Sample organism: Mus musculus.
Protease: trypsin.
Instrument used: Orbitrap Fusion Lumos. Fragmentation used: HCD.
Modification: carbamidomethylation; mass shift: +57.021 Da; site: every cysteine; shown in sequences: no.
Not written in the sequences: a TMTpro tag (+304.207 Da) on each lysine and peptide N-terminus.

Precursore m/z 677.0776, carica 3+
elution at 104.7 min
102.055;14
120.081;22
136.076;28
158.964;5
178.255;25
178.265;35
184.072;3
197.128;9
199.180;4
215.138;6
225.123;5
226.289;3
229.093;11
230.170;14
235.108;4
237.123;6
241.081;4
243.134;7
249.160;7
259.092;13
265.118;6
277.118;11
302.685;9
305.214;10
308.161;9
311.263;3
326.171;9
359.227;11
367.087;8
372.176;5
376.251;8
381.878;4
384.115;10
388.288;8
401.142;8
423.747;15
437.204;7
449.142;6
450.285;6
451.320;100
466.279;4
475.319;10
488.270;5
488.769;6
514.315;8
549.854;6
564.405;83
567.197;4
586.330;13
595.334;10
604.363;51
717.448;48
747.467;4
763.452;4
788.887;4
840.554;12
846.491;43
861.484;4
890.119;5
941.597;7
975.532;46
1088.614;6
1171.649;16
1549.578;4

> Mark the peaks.
102.055 [Imm-E], 136.076 [Imm-Y], 197.128 [internal LT-H2O], 215.138 [internal LT], 225.123 [internal EI-H2O], 237.123 [internal TY-CO], 241.081 [internal EE-H2O], 243.134 [internal EI], 259.092 [internal EE], 265.118 [internal TY], 305.214 [cleaved tag], 372.176 [internal EIE], 376.251 [b1], 451.320 [y1], 475.319 [b2], 564.405 [y2], 604.363 [b3], 717.448 [b4], 840.554 [y4], 846.491 [b5], 941.597 [y5], 975.532 [b6], 1088.614 [b7], 1171.649 [b8-H2O]

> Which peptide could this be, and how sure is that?
AVEIEELTYIIK - 0.99

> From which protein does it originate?
Syntaxin-5 (Stx5, Q8K1E0), residues 129 to 140; the same sequence is also encoded elsewhere (other genes: 1).

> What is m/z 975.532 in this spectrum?
m/z: 975.532 | Ion: b6 | Description: the first 6 residues (AVEIEE), charge 1+

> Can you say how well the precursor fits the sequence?
+5.2 ppm, based on a calculated m/z of 677.0741.